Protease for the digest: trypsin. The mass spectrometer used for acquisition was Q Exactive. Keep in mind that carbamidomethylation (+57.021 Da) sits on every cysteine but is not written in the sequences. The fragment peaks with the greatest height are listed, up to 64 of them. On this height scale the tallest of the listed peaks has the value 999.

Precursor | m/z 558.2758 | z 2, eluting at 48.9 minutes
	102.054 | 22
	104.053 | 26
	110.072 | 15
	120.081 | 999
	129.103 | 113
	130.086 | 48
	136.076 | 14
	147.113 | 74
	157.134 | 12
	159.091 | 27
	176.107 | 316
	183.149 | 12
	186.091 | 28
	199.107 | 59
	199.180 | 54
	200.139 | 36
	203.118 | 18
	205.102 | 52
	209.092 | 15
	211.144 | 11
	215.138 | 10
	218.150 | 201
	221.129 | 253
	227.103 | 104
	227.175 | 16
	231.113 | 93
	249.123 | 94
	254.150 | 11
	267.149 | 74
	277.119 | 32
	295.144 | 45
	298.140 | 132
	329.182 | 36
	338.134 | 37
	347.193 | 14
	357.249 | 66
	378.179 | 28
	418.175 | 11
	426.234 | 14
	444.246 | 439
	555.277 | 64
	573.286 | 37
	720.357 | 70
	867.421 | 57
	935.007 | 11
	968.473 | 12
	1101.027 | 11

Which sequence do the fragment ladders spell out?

The precursor appears at m/z 558.2758 with charge 2+; its neutral mass is 1114.537 Da.

Start at 19.018 (water plus a proton) and follow the y series from the C-terminus:
y1 147.113: +128.095 = K
y2 218.150: +71.037 = A
y3 347.193: +129.043 = E
y4 444.246: +97.053 = P
y5 573.286: +129.040 = E
y6 720.357: +147.071 = F
y7 867.421: +147.064 = F
y8 968.473: +101.052 = T
Delta (MH+ - last y): 147.07 = F

The peptide FTFFEPEAK is the match, with a theoretical mass of 1114.534 Da.

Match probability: 99%
Peak identities:
| m/z | ion |
|---|---|
| 102.05 | imm E |
| 120.08 | imm F |
| 129.10 | y1-H2O+ |
| 130.09 | y1-NH3+ |
| 147.11 | y1+ |
| 199.11 | int EP-CO |
| 200.14 | y2-H2O+ |
| 209.09 | int EP-H2O |
| 218.15 | y2+ |
| 221.13 | a2+ |
| 227.10 | int EP |
| 231.11 | b2-H2O+ |
| 249.12 | b2+ |
| 267.15 | int FF-CO |
| 277.12 | int FE |
| 295.14 | int FF |
| 298.14 | int PEA |
| 329.18 | y3-H2O+ |
| 347.19 | y3+ |
| 378.18 | b3-H2O+ |
| 426.23 | y4-H2O+ |
| 444.25 | y4+ |
| 555.28 | y5-H2O+ |
| 573.29 | y5+ |
| 720.36 | y6+ |
| 867.42 | y7+ |
| 968.47 | y8+ |